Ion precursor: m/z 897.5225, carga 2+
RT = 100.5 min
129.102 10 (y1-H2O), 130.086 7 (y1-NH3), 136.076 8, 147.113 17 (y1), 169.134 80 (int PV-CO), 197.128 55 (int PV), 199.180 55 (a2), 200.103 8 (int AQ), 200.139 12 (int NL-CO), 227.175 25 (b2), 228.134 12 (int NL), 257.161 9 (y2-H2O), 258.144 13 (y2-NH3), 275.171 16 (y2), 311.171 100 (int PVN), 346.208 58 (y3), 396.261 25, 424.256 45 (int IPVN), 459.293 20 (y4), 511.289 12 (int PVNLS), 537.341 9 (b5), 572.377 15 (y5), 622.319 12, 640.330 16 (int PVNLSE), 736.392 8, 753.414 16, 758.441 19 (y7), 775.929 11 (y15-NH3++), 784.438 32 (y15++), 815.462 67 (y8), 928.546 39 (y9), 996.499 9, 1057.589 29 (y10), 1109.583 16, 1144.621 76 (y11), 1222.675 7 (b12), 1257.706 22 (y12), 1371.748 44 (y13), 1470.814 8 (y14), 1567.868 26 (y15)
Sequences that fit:
#1 IIPVNLSELGGELIAQK: 99%
Mods: none
Chemical formula: C81H140N20O25
Mass error: +0.3 ppm
Cleavages seen: 14 of 16
Precursor neutral mass: 1793.030 Da

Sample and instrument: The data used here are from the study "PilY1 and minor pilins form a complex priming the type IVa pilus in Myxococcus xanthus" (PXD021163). organism=Myxococcus xanthus DK 1622. Conditions of this sample: strain: DK1622 derivative. The protease here was trypsin. Source instrument: Q Exactive.